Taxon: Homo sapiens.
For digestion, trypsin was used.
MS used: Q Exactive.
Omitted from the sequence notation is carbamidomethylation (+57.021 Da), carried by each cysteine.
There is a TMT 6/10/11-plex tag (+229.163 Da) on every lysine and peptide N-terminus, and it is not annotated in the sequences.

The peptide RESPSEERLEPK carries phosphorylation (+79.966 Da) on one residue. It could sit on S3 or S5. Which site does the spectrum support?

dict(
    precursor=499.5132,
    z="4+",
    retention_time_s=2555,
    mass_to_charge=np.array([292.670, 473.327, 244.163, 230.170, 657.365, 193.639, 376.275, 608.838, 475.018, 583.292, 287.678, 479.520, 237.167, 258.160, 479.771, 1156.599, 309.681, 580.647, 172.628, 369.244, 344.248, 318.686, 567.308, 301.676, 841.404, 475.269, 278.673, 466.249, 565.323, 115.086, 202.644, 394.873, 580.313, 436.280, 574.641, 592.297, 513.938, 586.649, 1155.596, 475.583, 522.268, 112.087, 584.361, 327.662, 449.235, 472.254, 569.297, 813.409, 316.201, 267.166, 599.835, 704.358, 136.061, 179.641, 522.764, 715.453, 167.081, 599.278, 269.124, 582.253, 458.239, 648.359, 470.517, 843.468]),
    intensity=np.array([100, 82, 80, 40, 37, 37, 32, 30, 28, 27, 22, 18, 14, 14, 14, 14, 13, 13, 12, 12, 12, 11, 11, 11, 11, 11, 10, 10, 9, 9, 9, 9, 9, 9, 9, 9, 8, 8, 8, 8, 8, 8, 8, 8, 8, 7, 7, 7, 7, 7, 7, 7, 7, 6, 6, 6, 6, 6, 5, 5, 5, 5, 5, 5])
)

Checked against y8^2 at 608.838 and y9^2 at 657.365: S3 fits, no fit for S5. The site is S3, and the peptide is written RES(+79.97)PSEERLEPK.

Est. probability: 98%
Explained peaks: 292.670 = b3-98^2, 473.327 = y2, 230.170 = cleaved tag, 657.365 = y9^2, 193.639 = b1^2, 376.275 = y1, 608.838 = y8^2, 475.018 = p-98^4, 237.167 = y2^2, 258.160 = b2^2, 475.269 = p-98^4 iso1, 565.323 = y7^2, 436.280 = y5^2, 112.087 = imm R-17, 584.361 = y3-18, 449.235 = b6-98^2, 599.835 = y8-18^2, 715.453 = y4, 599.278 = int. PSEER